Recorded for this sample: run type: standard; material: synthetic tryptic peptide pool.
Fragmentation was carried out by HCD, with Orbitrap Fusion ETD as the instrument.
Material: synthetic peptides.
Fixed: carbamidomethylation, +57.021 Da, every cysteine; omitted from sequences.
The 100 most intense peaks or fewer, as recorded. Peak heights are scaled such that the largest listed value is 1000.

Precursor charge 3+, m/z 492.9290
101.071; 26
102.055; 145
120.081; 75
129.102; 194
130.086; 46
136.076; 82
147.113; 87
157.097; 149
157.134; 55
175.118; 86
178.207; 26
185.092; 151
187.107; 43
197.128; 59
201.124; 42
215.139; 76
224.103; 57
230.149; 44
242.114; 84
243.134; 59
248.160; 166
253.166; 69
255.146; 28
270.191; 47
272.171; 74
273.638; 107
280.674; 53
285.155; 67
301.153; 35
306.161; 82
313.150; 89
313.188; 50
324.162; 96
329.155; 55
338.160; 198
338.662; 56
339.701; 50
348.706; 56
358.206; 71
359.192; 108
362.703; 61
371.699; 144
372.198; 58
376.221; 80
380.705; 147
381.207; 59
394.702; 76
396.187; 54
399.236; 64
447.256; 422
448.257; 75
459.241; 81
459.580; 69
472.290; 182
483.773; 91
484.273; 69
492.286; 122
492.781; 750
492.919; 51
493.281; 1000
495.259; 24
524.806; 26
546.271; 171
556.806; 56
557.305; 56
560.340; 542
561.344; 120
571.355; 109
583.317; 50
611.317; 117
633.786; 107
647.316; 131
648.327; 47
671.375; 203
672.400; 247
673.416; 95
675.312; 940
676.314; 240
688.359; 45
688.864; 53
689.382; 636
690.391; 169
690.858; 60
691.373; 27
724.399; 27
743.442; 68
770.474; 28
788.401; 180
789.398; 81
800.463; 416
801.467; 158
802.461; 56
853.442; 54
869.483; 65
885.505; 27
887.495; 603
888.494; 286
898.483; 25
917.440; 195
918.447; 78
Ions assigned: 147.113 is y1 +K; 248.160 is y2 +T; 376.221 is y3 +Q; 447.256 is y4 +A; 560.340 is y5 +L; 280.674 is y5^2; 689.382 is y6 +E; 270.191 is b2 +LR; 399.236 is b3 +E; 546.271 is b4 +M[Oxidation]; 273.638 is b4^2; 675.312 is b5 +E; 338.160 is b5^2; 788.401 is b6 +L; 394.702 is b6^2; 917.440 is b7 +E; 129.102 is y1-H2O; 130.086 is y1-NH3; 230.149 is y2-H2O; 358.206 is y3-H2O; 359.192 is y3-NH3; 671.375 is y6-H2O; 253.166 is b2-NH3; 611.317 is b5-CH4SO; 329.155 is b5-H2O^2; 724.399 is b6-CH4SO; 853.442 is b7-CH4SO; 647.316 is a5; 215.139 is int. EL-CO; 243.134 is int. EL; 301.153 is int. AQT; 313.188 is int. LAQ; 101.071 is Imm-Q; 102.055 is Imm-E; 338.662 is b5^2 M+1; 448.257 is y4 M+1; 561.344 is y5 M+1; 648.327 is a5 M+1; 676.314 is b5 M+1; 690.391 is y6 M+1; 789.398 is b6 M+1; 918.447 is b7 M+1
First choice: LREM[Oxidation]ELELAQTK
Estimated probability: 99%
Alternatives: -
Molecular formula: C62H109N17O22S
Precursor mass error: -0.1 ppm
Intensity explained: 47%
Precursor neutral mass: 1475.765 Da
Specificity: one end was not made by the enzyme
Order taken from the database: L1-R2